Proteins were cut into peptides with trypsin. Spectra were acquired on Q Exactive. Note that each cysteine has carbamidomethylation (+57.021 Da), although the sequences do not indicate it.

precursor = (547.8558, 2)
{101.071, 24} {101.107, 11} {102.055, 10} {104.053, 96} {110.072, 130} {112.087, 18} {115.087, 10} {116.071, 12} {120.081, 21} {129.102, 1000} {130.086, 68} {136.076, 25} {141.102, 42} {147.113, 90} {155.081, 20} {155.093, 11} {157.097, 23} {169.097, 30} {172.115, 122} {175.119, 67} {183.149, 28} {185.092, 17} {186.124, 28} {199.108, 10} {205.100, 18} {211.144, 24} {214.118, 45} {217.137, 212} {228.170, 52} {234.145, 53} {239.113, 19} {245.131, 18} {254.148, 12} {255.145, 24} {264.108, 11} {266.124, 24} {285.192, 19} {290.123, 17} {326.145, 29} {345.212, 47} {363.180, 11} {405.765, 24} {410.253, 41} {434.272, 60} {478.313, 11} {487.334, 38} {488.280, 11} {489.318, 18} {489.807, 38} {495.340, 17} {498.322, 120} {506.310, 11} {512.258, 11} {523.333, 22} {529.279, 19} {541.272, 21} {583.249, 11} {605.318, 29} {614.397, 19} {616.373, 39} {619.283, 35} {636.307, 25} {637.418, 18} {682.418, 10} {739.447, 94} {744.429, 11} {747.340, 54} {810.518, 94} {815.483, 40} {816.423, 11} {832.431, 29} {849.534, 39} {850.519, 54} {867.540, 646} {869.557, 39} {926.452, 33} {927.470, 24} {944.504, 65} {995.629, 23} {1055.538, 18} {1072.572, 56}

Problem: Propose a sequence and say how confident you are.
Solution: VKGPVRLPTK [high, 99%]

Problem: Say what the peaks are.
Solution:
101.11: K immonium
112.09: R-NH3 immonium
129.10: y1-H2O
130.09: y1-NH3
147.11: y1
211.14: b2-NH3
228.17: b2
254.15: internal-GPV
285.19: b3
345.21: y3
405.77: y7++
410.25: internal-GPVR
434.27: y8++
489.32: y9-H2O++
489.81: y9-NH3++
498.32: y9++
614.40: y5
637.42: b6
810.52: y7
849.53: y8-H2O
850.52: y8-NH3
867.54: y8
995.63: y9

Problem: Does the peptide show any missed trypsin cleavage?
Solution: 2 left uncut: after K2 and R6.

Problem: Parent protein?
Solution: 40S ribosomal protein S20 (NCU06892, Q7S3G1), residues 50 to 59.

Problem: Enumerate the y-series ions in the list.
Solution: y1, y3, y5, y7, y8 and y9.

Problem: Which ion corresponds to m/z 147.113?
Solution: For m/z 147.113, the assignment is y1: the last residue (K), charge 1+.